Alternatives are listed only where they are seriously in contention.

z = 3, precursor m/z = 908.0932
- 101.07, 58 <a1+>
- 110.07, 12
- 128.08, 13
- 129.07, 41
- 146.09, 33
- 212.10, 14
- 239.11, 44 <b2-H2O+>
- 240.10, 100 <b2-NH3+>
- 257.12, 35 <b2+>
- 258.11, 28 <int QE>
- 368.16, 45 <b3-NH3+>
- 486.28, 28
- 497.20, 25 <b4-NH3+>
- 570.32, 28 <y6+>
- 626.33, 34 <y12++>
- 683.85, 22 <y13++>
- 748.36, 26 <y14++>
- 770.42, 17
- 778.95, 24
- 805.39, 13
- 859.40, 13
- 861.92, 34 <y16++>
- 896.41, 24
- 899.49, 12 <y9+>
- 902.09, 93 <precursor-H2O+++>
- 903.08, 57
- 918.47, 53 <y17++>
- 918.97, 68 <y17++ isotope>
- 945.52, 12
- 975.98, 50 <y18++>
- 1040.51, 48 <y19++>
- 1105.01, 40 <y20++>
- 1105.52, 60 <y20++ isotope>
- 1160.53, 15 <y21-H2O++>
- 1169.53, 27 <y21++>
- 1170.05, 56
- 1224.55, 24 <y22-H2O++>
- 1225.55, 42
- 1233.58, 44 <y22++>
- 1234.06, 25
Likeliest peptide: QQQEEEDLNLEDR[Label:13C(6)15N(4)]GEETVLGGGTR[Label:13C(6)15N(4)], 99%
Calculated monoisotopic mass: 2721.2592 Da
Bonds covered: 12 of 23
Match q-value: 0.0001
From protein: G patch domain-containing protein 4 (GPATCH4, Q5T3I0)
Position in protein: 340-363
Precursor neutral mass: 2721.258 Da
Residues whose order the peaks leave open: N9-L10, R13-E15, E16-V18, L19-R24

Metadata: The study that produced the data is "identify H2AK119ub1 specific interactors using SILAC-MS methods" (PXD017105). The specimen is from Homo sapiens. Recorded for this sample: strain: HEK293T; material: nuclear extract pull-down; extract: mononucleosome pull-down, in-gel digest; bait: H2AK119ub1 mononucleosome and unmodified H2A mononucleosome mixed. Peptides were generated by digestion with trypsin. Mass spectrometer Q Exactive, fragmentation HCD.